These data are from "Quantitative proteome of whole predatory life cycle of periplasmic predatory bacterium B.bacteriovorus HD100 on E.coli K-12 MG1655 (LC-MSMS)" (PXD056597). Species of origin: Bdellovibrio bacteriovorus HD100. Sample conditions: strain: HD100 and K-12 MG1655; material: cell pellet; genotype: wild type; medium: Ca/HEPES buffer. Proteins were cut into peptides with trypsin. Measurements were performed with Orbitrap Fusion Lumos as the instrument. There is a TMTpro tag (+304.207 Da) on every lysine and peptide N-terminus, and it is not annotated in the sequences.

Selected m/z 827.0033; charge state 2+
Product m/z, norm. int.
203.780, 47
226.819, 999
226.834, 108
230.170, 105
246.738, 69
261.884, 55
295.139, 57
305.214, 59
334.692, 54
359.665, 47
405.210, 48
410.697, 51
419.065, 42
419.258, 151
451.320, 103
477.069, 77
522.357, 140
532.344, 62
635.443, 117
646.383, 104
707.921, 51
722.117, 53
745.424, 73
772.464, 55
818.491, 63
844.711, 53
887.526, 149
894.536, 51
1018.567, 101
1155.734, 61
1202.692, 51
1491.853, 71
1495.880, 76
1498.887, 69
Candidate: NINLQMIAK
How sure: very strong
Next best: none
Chemical formula: C61[13C]14H131N15[15N]4O19S
Calculated monoisotopic mass: 1651.9940 Da
Explained intensity: 33%
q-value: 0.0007
Precursor neutral mass: 1651.992 Da
Ions assigned: y1 451.320, y2 522.357, y3 635.443, y5 894.536, b1 419.258, b2 532.344, b3 646.383, b5 887.526, b6 1018.567, b8 1202.692, parent-NH3(2+) 818.491, whole tag 305.214